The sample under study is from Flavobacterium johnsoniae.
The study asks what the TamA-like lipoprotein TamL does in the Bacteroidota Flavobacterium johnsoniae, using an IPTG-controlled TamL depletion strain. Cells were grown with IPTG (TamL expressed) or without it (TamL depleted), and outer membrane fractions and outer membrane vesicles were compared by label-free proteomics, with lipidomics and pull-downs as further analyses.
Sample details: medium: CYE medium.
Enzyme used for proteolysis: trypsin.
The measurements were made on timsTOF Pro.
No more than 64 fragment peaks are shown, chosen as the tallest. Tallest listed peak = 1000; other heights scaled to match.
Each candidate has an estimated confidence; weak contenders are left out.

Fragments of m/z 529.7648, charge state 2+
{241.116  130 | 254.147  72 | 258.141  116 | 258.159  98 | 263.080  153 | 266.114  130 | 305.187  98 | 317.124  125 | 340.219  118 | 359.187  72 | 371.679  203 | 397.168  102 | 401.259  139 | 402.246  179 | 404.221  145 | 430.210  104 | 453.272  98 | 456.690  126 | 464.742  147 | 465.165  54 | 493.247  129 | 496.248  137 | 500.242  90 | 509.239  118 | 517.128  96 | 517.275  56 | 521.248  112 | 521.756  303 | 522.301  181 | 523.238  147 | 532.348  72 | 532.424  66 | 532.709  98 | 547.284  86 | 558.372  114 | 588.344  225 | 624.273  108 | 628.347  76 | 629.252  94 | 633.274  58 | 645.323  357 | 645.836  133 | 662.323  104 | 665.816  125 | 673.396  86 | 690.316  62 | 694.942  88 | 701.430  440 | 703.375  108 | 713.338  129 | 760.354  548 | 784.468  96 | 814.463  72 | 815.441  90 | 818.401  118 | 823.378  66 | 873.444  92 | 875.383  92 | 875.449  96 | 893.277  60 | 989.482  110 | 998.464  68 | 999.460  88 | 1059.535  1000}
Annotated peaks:
- y3, 402.246
- y4, 517.275
- y5, 645.323
- y6, 760.354
- y7, 873.444
- y4-NH3, 500.242
- y6-H2O²⁺, 371.679
- b4-NH3, 397.168
- p-NH3²⁺, 521.248
Rank 1: ANIDQDINR
Assignment confidence: 0.99
Mods: none; Formula: C42H71N15O17; Calculated monoisotopic mass: 1057.5152 Da; Mass error: -0.2 ppm; Bond coverage: 5 of 8; From protein: SusC-like TonB-dependent receptor (Fjoh_1924, A5FIL8); Measured neutral mass: 1057.515 Da